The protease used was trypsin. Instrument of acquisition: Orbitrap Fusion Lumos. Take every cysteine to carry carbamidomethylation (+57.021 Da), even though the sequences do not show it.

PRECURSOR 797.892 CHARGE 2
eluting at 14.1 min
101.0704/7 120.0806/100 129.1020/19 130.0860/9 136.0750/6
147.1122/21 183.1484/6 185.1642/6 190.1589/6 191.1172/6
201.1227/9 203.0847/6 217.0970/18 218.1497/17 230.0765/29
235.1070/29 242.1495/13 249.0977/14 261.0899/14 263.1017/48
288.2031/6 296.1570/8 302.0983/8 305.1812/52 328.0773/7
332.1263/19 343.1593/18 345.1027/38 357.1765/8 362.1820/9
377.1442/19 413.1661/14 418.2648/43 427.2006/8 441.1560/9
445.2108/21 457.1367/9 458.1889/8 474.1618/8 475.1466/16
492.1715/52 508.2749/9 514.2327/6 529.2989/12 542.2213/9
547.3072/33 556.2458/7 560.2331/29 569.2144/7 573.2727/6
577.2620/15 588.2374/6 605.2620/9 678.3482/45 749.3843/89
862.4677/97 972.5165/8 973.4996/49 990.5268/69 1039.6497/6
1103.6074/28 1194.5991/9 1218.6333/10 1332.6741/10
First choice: FDNDLQLAMELSAK
Estimated confidence: very strong
Modified residues: none | Molecular formula: C69H111N17O24S | Calculated monoisotopic mass: 1593.7709 Da | Intensity explained: 81% | Cleavages seen: 12 of 13 | Measured neutral mass: 1593.769 Da | Order taken from the database: F1-D2
Peak identities:
  147.1122 y1
  218.1497 y2
  305.1812 y3
  418.2648 y4
  547.3072 y5
  678.3482 y6
  749.3843 y7
  862.4677 y8
  990.5268 y9
  1103.6074 y10
  1218.6333 y11
  1332.6741 y12
  263.1017 b2
  377.1442 b3
  492.1715 b4
  129.1020 y1-H2O
  130.0860 y1-NH3
  201.1227 y2-NH3
  529.2989 y5-H2O
  972.5165 y9-H2O
  973.4996 y9-NH3
  474.1618 b4-H2O
  475.1466 b4-NH3
  235.1070 a2
  203.0847 internal AM
  230.0765 internal DN
  242.1495 internal LQ
  261.0899 internal ME
  332.1263 internal AME
  343.1593 internal NDL
  345.1027 internal DND
  357.1765 internal DLQ
  445.2108 internal LAME
  458.1889 internal DNDL
  101.0704 imm(Q)
  120.0806 imm(F)